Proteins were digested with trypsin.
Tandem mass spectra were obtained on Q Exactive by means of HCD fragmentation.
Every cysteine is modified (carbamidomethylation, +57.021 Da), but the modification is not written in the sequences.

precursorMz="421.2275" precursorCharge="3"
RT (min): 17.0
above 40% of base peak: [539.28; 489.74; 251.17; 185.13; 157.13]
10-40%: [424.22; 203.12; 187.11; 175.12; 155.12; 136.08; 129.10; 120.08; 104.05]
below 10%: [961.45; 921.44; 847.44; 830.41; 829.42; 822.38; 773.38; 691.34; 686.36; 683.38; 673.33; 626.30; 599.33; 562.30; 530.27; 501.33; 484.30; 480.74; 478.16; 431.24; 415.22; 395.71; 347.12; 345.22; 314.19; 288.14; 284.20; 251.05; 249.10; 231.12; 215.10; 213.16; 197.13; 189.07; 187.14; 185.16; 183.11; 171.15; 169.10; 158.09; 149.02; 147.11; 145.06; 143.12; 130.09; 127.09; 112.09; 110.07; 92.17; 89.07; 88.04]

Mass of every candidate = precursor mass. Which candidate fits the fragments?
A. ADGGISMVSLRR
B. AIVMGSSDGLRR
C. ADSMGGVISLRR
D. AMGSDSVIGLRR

Candidate B, AIVMGSSDGLRR.

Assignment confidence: secure
Explained peaks: imm D 88.04 | imm M 104.05 | imm R-NH3 112.09 | GS internal 145.06 | a2 157.13 | y1-NH3 158.09 | y1 175.12 | b2 185.13 | IV-CO internal 185.16 | MG internal 189.07 | VM-CO internal 203.12 | IV internal 213.16 | VM internal 231.12 | y4^2 251.17 | b3 284.20 | VMG internal 288.14 | y2-NH3 314.19 | GSSD internal 347.12 | y7^2 395.71 | y8-H2O^2 415.22 | y8^2 424.22 | y9-H2O^2 480.74 | y4-NH3 484.30 | y9^2 489.74 | y4 501.33 | y10-H2O^2 530.27 | y10^2 539.28 | y5-NH3 599.33 | y6-NH3 686.36 | y7-NH3 773.38 | y8-H2O 829.42 | y8-NH3 830.41 | y8 847.44 | y9-NH3 961.45